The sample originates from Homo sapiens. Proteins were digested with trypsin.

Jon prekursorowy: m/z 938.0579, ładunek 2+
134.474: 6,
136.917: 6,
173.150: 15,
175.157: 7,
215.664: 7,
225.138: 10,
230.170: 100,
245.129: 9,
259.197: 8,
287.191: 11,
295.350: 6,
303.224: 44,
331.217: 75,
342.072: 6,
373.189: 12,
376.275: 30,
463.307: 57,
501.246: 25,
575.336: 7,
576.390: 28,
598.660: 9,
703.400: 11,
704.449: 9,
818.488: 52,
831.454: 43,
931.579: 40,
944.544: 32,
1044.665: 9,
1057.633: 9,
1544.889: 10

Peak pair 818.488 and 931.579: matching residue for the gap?
The residue matching the gap of 113.091 is leucine or isoleucine (L/I), residue mass 113.084.

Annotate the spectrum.
y1 at 376.275; y2 at 463.307; y3 at 576.390; y4 at 704.449; y5 at 818.488; y6 at 931.579; y7 at 1044.665; y11 at 1544.889; b1 at 331.217; b3 at 575.336; b4 at 703.400; b5 at 831.454; b6 at 944.544; b7 at 1057.633; a1 at 303.224; int(PF) at 245.129; int(PFQ) at 373.189; int(PFQQ) at 501.246; tag ion at 230.170

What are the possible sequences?
(+229.16)-TPFQQIINQISK(+229.16) (firm)

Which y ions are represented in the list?
y1, y2, y3, y4, y5, y6, y7 and y11.

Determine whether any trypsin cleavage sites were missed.
Zero missed sites.